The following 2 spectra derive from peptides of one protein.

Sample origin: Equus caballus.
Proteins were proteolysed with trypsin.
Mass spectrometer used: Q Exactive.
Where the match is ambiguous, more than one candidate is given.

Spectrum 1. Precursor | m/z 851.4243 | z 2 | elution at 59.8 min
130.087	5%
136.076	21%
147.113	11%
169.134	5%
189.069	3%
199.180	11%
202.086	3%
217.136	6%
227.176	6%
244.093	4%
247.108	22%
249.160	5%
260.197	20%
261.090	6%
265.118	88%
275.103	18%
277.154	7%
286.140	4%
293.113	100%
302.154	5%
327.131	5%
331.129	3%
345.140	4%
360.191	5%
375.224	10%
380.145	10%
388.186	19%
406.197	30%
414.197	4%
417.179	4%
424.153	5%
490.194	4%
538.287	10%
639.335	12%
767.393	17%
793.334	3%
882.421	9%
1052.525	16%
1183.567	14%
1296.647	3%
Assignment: EYLIMGLDGATYDLK
ID confidence: very high
Peak assignments:
130.09	y1-NH3
136.08	immonium Y
147.11	y1
189.07	MG internal
199.18	LI-CO internal
227.18	LI internal
244.09	DGA internal
249.16	YL-CO internal
260.20	y2
265.12	a2
275.10	b2-H2O
277.15	YL internal
286.14	GLD internal
293.11	b2
302.15	IMG internal
345.14	DGAT internal
375.22	y3
380.15	TYD internal
388.19	b3-H2O
406.20	b3
417.18	MGLD internal
538.29	y4
639.34	y5
767.39	y7
882.42	y8
1052.53	y10
1183.57	y11
1296.65	y12

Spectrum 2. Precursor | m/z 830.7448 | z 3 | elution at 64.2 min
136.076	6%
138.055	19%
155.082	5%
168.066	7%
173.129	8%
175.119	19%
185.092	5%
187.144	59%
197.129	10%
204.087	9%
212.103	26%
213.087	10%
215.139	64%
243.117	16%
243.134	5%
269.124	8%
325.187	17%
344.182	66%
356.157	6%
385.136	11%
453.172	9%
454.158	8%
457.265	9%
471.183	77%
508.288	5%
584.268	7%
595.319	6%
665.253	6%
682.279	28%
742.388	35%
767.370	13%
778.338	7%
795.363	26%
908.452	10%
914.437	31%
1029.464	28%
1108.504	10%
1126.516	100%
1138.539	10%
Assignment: TLEIPGNSDPNIIPDGDFSSFVR
ID confidence: very high
Peak assignments:
155.08	PG internal
175.12	y1
185.09	DP-CO internal
187.14	a2
197.13	b2-H2O
212.10	PN internal
213.09	DP internal
215.14	b2
243.13	LE internal
269.12	PGN internal
325.19	PNI internal
344.18	b3
356.16	PGNS internal
385.14	PDGD internal
457.27	b4
471.18	PGNSD internal
508.29	y4
595.32	y5
742.39	y6
914.44	y8
1029.46	y9
1108.50	y10-H2O
1126.52	y10
1138.54	b11

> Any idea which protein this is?
C4a anaphylatoxin (LOC100059239, A0A9L0R7H5).